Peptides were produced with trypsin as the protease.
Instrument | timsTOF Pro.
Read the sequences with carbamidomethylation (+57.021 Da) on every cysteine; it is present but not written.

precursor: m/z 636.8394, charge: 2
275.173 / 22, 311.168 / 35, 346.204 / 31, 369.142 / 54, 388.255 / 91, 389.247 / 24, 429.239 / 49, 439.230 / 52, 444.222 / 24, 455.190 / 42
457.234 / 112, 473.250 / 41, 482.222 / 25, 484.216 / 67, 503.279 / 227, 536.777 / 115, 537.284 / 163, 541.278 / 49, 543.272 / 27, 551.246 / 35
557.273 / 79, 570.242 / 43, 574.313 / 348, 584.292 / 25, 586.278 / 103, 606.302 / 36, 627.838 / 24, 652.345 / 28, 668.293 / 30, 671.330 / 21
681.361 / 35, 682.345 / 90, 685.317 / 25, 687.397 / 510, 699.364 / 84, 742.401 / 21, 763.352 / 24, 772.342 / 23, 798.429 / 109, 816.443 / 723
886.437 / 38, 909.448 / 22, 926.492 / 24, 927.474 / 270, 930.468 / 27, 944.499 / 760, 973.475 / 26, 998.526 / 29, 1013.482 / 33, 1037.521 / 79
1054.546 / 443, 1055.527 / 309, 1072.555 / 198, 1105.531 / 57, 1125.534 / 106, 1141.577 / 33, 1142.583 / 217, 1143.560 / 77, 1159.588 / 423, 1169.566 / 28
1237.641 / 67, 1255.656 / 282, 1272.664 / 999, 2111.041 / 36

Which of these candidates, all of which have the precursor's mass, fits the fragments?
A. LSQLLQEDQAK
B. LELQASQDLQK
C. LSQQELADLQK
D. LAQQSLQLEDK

Choice C, LSQQELADLQK.

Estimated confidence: confident, 99%
What each peak is:
1272.66,p+
944.50,y8+
816.44,y7+
687.40,y6+
1054.55,y9-H2O+
1159.59,y10+
574.31,y5+
1055.53,y9-NH3+
927.47,y8-NH3+
503.28,y4+
1072.56,y9+
536.78,y9++
457.23,b4+
798.43,y7-H2O+
586.28,b5+
388.26,y3+
682.35,b6-NH3+
699.36,b6+
439.23,b4-H2O+
681.36,b6-H2O+
311.17,b3-H2O+
1141.58,y10-H2O+
998.53,b9+
627.84,p-H2O++
926.49,y8-H2O+
275.17,y2+